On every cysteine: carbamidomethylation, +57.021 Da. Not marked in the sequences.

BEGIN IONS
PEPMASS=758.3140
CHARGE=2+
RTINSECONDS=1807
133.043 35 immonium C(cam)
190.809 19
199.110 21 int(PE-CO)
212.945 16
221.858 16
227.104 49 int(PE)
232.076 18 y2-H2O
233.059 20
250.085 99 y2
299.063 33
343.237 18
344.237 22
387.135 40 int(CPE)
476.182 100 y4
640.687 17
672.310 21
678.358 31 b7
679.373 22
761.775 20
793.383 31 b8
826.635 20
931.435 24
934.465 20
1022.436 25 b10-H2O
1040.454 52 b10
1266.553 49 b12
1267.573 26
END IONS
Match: LGHEAGIDSCPECA
Confidence in the match: 90%
Modified residues: only the fixed ones; Elemental formula: C60H94N18O24S2; Calculated monoisotopic mass: 1514.6130 Da; Mass error: +0.3 ppm; Share of listed intensity explained: 64%; Protein's organism: Aspergillus oryzae; Termini: one end was not made by the enzyme; Residues whose order the peaks leave open: L1-I7, S9-C10, P11-E12, C13-A14

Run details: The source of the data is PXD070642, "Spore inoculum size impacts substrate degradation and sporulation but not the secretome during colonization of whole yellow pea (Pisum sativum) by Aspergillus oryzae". Species listed for the study: Lathyrus oleraceus and Aspergillus oryzae RIB40. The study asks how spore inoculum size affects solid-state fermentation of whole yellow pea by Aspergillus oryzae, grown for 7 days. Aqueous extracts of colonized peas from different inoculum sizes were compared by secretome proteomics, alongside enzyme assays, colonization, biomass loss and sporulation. For digestion, trypsin was used. Mass spectrometer: Orbitrap Exploris 480.